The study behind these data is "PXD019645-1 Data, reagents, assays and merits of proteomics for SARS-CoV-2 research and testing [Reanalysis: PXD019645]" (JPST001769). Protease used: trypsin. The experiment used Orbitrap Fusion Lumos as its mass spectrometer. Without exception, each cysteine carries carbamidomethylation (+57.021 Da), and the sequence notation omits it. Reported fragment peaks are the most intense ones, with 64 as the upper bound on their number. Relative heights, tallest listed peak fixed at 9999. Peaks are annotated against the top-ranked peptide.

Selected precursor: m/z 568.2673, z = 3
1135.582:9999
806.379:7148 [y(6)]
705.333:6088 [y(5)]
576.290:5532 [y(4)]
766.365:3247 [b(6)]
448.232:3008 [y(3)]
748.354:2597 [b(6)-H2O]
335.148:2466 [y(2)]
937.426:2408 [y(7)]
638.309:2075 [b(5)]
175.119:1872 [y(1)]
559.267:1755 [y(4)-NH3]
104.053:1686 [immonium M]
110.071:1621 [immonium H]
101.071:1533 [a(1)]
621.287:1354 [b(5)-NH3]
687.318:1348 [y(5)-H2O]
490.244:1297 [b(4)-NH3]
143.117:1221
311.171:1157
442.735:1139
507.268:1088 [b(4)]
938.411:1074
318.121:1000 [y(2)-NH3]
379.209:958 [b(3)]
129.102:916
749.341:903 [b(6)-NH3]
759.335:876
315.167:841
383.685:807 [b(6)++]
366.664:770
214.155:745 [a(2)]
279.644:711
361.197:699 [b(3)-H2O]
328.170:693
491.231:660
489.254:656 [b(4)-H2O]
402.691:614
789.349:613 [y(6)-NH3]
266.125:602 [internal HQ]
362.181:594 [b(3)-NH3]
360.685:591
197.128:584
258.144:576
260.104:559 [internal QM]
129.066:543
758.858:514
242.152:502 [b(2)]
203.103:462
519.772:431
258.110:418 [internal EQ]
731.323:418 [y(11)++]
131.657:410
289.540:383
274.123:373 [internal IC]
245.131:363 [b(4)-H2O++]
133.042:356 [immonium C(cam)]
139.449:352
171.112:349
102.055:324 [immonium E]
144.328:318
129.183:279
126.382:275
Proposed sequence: QIHQMQMTEQICR (very high)
Chemical formula: C68H115N23O22S3 | Monoisotopic mass: 1701.7749 Da | Precursor mass error: +3.0 ppm | Intensity explained: 69% | Cleavages seen: 11 of 12 | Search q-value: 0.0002 | Measured neutral mass: 1701.780 Da